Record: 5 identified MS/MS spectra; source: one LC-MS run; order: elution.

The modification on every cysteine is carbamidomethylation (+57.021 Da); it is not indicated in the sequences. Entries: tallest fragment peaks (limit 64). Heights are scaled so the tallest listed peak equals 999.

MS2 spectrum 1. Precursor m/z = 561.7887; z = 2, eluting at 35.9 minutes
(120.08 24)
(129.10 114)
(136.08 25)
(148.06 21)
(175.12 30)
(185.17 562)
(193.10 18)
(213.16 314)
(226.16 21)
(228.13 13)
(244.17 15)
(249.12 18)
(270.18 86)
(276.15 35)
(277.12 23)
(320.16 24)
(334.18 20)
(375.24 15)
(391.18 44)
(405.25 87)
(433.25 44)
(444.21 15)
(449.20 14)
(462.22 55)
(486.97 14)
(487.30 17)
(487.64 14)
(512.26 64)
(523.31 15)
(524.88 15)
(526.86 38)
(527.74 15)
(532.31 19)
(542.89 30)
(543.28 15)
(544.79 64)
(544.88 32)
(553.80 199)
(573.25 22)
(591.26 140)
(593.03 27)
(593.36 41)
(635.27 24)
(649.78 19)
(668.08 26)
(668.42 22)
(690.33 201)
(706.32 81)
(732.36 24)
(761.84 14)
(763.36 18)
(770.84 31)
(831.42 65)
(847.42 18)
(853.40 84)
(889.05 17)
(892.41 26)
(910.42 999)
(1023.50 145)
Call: VLGYVEADKE
Estimated confidence: 99%
Mods: none; Theoretical neutral mass: 1121.5605 Da; Bonds covered: 9 of 9; Species: Homo sapiens
Annotated peaks:
(120.08 24) <?>
(129.10 114) <?>
(136.08 25) <imm(Y)>
(148.06 21) <y1>
(175.12 30) <?>
(185.17 562) <a2>
(193.10 18) <?>
(213.16 314) <b2>
(226.16 21) <?>
(228.13 13) <?>
(244.17 15) <?>
(249.12 18) <?>
(270.18 86) <b3>
(276.15 35) <?>
(277.12 23) <?>
(320.16 24) <internal-GYV>
(334.18 20) <internal-LGY>
(375.24 15) <?>
(391.18 44) <y3>
(405.25 87) <a4>
(433.25 44) <b4>
(444.21 15) <y4-H2O>
(449.20 14) <internal-GYVE>
(462.22 55) <y4>
(486.97 14) <?>
(487.30 17) <?>
(487.64 14) <?>
(512.26 64) <y9++>
(523.31 15) <?>
(524.88 15) <?>
(526.86 38) <?>
(527.74 15) <?>
(532.31 19) <b5>
(542.89 30) <?>
(543.28 15) <?>
(544.79 64) <?>
(544.88 32) <?>
(553.80 199) <?>
(573.25 22) <y5-H2O>
(591.26 140) <y5>
(593.03 27) <?>
(593.36 41) <?>
(635.27 24) <?>
(649.78 19) <?>
(668.08 26) <?>
(668.42 22) <?>
(690.33 201) <y6>
(706.32 81) <?>
(732.36 24) <?>
(761.84 14) <?>
(763.36 18) <?>
(770.84 31) <?>
(831.42 65) <?>
(847.42 18) <b8>
(853.40 84) <y7>
(889.05 17) <?>
(892.41 26) <y8-H2O>
(910.42 999) <y8>
(1023.50 145) <y9>

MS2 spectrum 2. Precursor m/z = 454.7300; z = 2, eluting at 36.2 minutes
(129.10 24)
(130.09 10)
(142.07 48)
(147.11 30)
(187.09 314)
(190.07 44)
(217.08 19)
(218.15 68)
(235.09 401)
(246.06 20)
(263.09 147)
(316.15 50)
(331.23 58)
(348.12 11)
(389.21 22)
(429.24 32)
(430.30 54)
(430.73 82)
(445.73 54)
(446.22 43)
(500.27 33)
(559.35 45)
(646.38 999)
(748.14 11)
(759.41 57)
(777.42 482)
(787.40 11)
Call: MMSEVLAK
Estimated confidence: 90%
Mods: none; Theoretical neutral mass: 907.4507 Da; Bonds covered: 7 of 7; Species: Homo sapiens
Annotated peaks:
(129.10 24) <y1-H2O>
(130.09 10) <y1-NH3>
(142.07 48) <?>
(147.11 30) <y1>
(187.09 314) <?>
(190.07 44) <?>
(217.08 19) <internal-SE>
(218.15 68) <y2>
(235.09 401) <a2>
(246.06 20) <?>
(263.09 147) <b2>
(316.15 50) <internal-SEV>
(331.23 58) <y3>
(348.12 11) <internal-MSE>
(389.21 22) <y7++>
(429.24 32) <internal-SEVL>
(430.30 54) <y4>
(430.73 82) <?>
(445.73 54) <prec-H2O++>
(446.22 43) <prec-NH3++>
(500.27 33) <?>
(559.35 45) <y5>
(646.38 999) <y6>
(748.14 11) <?>
(759.41 57) <y7-H2O>
(777.42 482) <y7>
(787.40 11) <?>

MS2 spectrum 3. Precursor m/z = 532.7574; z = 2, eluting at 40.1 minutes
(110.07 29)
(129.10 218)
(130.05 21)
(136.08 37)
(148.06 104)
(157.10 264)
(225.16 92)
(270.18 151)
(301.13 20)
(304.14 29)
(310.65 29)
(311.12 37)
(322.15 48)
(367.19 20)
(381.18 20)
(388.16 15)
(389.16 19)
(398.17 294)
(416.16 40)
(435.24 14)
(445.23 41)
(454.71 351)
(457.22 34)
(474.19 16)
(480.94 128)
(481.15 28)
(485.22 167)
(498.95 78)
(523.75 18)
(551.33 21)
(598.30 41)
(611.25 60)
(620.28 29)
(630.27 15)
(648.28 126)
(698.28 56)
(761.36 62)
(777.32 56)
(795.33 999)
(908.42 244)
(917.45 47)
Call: GVLPSHYYE
Estimated confidence: 99%
Mods: none; Theoretical neutral mass: 1063.4975 Da; Bonds covered: 7 of 8; Species: Homo sapiens
Annotated peaks:
(110.07 29) <imm(H)>
(129.10 218) <a2>
(130.05 21) <y1-H2O>
(136.08 37) <imm(Y)>
(148.06 104) <y1>
(157.10 264) <b2>
(225.16 92) <?>
(270.18 151) <b3>
(301.13 20) <internal-HY>
(304.14 29) <internal-PSH-H2O>
(310.65 29) <?>
(311.12 37) <y2>
(322.15 48) <internal-PSH>
(367.19 20) <?>
(381.18 20) <?>
(388.16 15) <internal-SHY>
(389.16 19) <y6-H2O++>
(398.17 294) <y6++>
(416.16 40) <?>
(435.24 14) <internal-LPSH>
(445.23 41) <?>
(454.71 351) <y7++>
(457.22 34) <?>
(474.19 16) <y3>
(480.94 128) <?>
(481.15 28) <?>
(485.22 167) <internal-PSHY>
(498.95 78) <?>
(523.75 18) <prec-H2O++>
(551.33 21) <?>
(598.30 41) <?>
(611.25 60) <y4>
(620.28 29) <?>
(630.27 15) <?>
(648.28 126) <internal-PSHYY>
(698.28 56) <y5>
(761.36 62) <?>
(777.32 56) <y6-H2O>
(795.33 999) <y6>
(908.42 244) <y7>
(917.45 47) <b8>

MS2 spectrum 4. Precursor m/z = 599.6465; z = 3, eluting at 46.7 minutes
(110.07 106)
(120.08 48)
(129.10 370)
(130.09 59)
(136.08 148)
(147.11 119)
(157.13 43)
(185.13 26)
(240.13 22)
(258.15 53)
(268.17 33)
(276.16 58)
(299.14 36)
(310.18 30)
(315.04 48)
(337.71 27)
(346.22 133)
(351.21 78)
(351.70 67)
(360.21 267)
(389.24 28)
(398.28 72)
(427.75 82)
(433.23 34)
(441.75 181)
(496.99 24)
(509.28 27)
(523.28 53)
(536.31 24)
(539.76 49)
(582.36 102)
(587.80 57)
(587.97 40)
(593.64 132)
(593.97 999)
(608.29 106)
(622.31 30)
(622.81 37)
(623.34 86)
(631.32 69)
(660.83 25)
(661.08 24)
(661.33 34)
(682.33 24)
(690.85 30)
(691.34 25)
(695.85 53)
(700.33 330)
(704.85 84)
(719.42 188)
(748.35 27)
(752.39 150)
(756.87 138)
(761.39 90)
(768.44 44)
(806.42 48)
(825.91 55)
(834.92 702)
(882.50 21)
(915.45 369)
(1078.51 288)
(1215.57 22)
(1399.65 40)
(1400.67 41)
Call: KGVLPSHYYESFLEK
Estimated confidence: 99%
Mods: none; Theoretical neutral mass: 1795.9145 Da; Bonds covered: 13 of 14; Species: Homo sapiens
Annotated peaks:
(110.07 106) <imm(H)>
(120.08 48) <imm(F)>
(129.10 370) <y1-H2O>
(130.09 59) <y1-NH3>
(136.08 148) <imm(Y)>
(147.11 119) <y1>
(157.13 43) <?>
(185.13 26) <?>
(240.13 22) <?>
(258.15 53) <y2-H2O>
(268.17 33) <b3-NH3>
(276.16 58) <y2>
(299.14 36) <?>
(310.18 30) <?>
(315.04 48) <?>
(337.71 27) <?>
(346.22 133) <?>
(351.21 78) <b7-H2O++>
(351.70 67) <b7-NH3++>
(360.21 267) <b7++>
(389.24 28) <y3>
(398.28 72) <b4>
(427.75 82) <?>
(433.23 34) <b8-NH3++>
(441.75 181) <b8++>
(496.99 24) <?>
(509.28 27) <?>
(523.28 53) <b9++>
(536.31 24) <y4>
(539.76 49) <y8++>
(582.36 102) <b6>
(587.80 57) <b10++>
(587.97 40) <?>
(593.64 132) <prec-H2O+++>
(593.97 999) <prec-NH3+++>
(608.29 106) <y9++>
(622.31 30) <b11-H2O++>
(622.81 37) <b11-NH3++>
(623.34 86) <y5>
(631.32 69) <b11++>
(660.83 25) <?>
(661.08 24) <?>
(661.33 34) <?>
(682.33 24) <?>
(690.85 30) <?>
(691.34 25) <?>
(695.85 53) <b12-H2O++>
(700.33 330) <y11++>
(704.85 84) <b12++>
(719.42 188) <b7>
(748.35 27) <y12-NH3++>
(752.39 150) <y6>
(756.87 138) <y12++>
(761.39 90) <b13++>
(768.44 44) <?>
(806.42 48) <y13++>
(825.91 55) <b14++>
(834.92 702) <y14++>
(882.50 21) <b8>
(915.45 369) <y7>
(1078.51 288) <y8>
(1215.57 22) <y9>
(1399.65 40) <y11>
(1400.67 41) <y11 isotope>

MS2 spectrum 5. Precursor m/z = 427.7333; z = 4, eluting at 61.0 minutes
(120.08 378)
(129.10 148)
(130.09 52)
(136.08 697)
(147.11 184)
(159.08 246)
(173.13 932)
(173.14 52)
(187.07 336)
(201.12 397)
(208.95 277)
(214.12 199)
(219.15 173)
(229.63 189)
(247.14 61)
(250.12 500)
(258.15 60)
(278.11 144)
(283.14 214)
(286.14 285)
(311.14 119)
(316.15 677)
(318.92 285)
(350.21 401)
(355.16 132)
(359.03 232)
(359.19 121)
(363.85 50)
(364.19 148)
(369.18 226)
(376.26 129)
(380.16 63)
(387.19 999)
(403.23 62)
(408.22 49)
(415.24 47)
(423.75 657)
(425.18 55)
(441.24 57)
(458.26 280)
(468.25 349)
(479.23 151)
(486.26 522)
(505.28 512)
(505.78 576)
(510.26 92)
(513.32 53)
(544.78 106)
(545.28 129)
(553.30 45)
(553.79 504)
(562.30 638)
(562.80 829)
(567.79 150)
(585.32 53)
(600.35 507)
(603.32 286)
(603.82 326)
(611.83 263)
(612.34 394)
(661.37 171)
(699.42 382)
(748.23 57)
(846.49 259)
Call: SLDAVVNYFVSHTKK
Estimated confidence: 99%
Mods: none; Theoretical neutral mass: 1706.8992 Da; Bonds covered: 12 of 14; Species: Homo sapiens
Annotated peaks:
(120.08 378) <imm(F)>
(129.10 148) <y1-H2O>
(130.09 52) <y1-NH3>
(136.08 697) <imm(Y)>
(147.11 184) <y1>
(159.08 246) <internal-DA-CO>
(173.13 932) <a2>
(173.14 52) <?>
(187.07 336) <internal-DA>
(201.12 397) <b2>
(208.95 277) <?>
(214.12 199) <internal-VN>
(219.15 173) <internal-FV-CO>
(229.63 189) <?>
(247.14 61) <internal-FV>
(250.12 500) <internal-NY-CO>
(258.15 60) <?>
(278.11 144) <internal-NY>
(283.14 214) <internal-YF-CO>
(286.14 285) <internal-DAV>
(311.14 119) <internal-YF>
(316.15 677) <b3>
(318.92 285) <?>
(350.21 401) <y6++>
(355.16 132) <?>
(359.03 232) <?>
(359.19 121) <a4>
(363.85 50) <?>
(364.19 148) <?>
(369.18 226) <b4-H2O>
(376.26 129) <y3>
(380.16 63) <?>
(387.19 999) <b4>
(403.23 62) <?>
(408.22 49) <y10+++>
(415.24 47) <?>
(423.75 657) <y7++>
(425.18 55) <internal-NYF>
(441.24 57) <?>
(458.26 280) <a5>
(468.25 349) <b5-H2O>
(479.23 151) <?>
(486.26 522) <b5>
(505.28 512) <y8++>
(505.78 576) <y8++ isotope>
(510.26 92) <?>
(513.32 53) <y4>
(544.78 106) <?>
(545.28 129) <?>
(553.30 45) <?>
(553.79 504) <y9-NH3++>
(562.30 638) <y9++>
(562.80 829) <y9++ isotope>
(567.79 150) <?>
(585.32 53) <b6>
(600.35 507) <y5>
(603.32 286) <y10-NH3++>
(603.82 326) <y10-NH3++ isotope>
(611.83 263) <y10++>
(612.34 394) <y10++ isotope>
(661.37 171) <y11++>
(699.42 382) <y6>
(748.23 57) <?>
(846.49 259) <y7>

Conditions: Biological source: Homo sapiens. The data were collected using HCD fragmentation.